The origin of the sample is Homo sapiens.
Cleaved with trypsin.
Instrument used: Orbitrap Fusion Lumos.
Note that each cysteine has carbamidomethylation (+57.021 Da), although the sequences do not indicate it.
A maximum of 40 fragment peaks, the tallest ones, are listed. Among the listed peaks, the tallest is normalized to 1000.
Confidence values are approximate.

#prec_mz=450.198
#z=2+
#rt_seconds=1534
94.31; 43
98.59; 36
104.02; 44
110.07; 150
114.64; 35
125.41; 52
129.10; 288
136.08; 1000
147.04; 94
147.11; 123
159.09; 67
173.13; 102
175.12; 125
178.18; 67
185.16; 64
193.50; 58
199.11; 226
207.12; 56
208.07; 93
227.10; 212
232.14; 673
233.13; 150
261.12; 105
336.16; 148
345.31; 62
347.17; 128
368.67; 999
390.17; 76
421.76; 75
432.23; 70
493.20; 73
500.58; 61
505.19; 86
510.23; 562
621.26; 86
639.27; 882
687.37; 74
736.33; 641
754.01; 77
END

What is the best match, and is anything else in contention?
YPEYDGR
Confidence: 0.99
Alternatives: none in contention

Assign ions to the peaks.
175.12: y1 +R, 232.14: y2 +G, 347.17: y3 +D, 510.23: y4 +Y, 639.27: y5 +E, 736.33: y6 +P, 368.67: y6 2+, 261.12: b2 +YP, 390.17: b3 +E, 493.20: y4-NH3, 621.26: y5-H2O, 233.13: a2, 199.11: int(PE-CO), 227.10: int(PE), 505.19: int(PEYD), 136.08: immonium Y

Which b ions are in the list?
b2 and b3.